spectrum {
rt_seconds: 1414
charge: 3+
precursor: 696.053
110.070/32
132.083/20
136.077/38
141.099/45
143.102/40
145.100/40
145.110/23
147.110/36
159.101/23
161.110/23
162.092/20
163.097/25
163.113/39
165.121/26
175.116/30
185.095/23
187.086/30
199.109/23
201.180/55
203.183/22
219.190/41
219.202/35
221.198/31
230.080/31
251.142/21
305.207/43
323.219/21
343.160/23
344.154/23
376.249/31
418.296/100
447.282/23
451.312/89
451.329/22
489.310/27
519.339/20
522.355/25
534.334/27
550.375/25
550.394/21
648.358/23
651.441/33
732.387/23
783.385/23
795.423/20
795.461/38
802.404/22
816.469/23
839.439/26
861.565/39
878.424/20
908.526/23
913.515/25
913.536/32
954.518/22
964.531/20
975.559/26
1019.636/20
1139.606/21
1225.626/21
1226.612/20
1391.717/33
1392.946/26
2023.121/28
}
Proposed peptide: [iTRAQ8plex]-ITEM[Oxidation]VSEDPLTVK[iTRAQ8plex] (99%)
PTMs: an iTRAQ 8-plex tag on the N-terminus, oxidation on M4 and an iTRAQ 8-plex tag on K13
Formula: C77[13C]14H156N20[15N]2O30S
Calculated mass: 2085.1489 Da
Bonds covered: 7 of 12
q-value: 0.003
Order not shown by the fragments: E3-M4, V5-D8, P9-L10
Annotation: 418.296 [b1]; 451.312 [y1]; 519.339 [b2]; 550.394 [y2]; 651.441 [y3]; 795.423 [b4]; 861.565 [y5]

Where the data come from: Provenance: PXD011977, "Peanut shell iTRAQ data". This one is from Arachis hypogaea. The sample: run type: fraction series; material: shell; extract: high-pH reversed-phase peptide fraction; itraq channels: mixed treatment conditions. The enzyme used for digestion was trypsin. Instrument for these spectra: TripleTOF 5600.